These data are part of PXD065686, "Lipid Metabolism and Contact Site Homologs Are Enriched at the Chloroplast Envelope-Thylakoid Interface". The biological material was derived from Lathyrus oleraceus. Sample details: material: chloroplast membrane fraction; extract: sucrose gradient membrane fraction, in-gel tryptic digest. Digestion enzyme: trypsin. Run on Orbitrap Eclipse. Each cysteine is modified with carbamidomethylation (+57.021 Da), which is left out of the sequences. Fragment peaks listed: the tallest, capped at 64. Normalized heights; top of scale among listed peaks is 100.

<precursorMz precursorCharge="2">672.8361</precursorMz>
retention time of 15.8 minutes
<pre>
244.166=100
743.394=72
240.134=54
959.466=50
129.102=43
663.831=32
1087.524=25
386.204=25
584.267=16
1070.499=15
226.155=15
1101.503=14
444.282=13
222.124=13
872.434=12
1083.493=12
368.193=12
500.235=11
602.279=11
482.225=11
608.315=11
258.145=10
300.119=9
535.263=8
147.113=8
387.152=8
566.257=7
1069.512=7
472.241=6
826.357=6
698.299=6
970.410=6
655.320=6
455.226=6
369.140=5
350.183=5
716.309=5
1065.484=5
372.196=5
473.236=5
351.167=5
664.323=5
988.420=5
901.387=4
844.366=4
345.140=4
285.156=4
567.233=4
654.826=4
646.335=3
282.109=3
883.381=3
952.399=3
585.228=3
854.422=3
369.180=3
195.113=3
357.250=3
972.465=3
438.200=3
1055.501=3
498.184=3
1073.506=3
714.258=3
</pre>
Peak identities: 147.113 y1 +K | 244.166 y2 +P | 357.250 y3 +I | 444.282 y4 +S | 646.335 y6 +SD | 743.394 y7 +P | 372.196 y7²⁺ | 872.434 y8 +E | 959.466 y9 +S | 1087.524 y10 +Q | 608.315 y11²⁺ +K | 258.145 b2 +EK | 386.204 b3 +Q | 473.236 b4 +S | 602.279 b5 +E | 901.387 b8 +PSD | 988.420 b9 +S | 1101.503 b10 +I | 129.102 y1-H2O | 226.155 y2-H2O | 854.422 y8-H2O | 1069.512 y10-H2O | 1070.499 y10-NH3 | 535.263 y10-H2O²⁺ | 240.134 b2-H2O | 368.193 b3-H2O | 369.180 b3-NH3 | 455.226 b4-H2O | 584.267 b5-H2O | 883.381 b8-H2O | 970.410 b9-H2O | 1083.493 b10-H2O | 1073.506 a10 | 663.831 parent-H2O²⁺ | 664.323 parent-NH3²⁺ | 282.109 int. PSD-H2O | 300.119 int. PSD | 345.140 int. QSE | 387.152 int. PSDS | 500.235 int. PSDSI
Best hit: EKQSEPSDSIPK (almost certain)
Calculated monoisotopic mass: 1343.6569 Da; Bonds covered: 10 of 11; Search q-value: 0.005; Taxon: Pisum sativum; Cleavage: one end was not made by the enzyme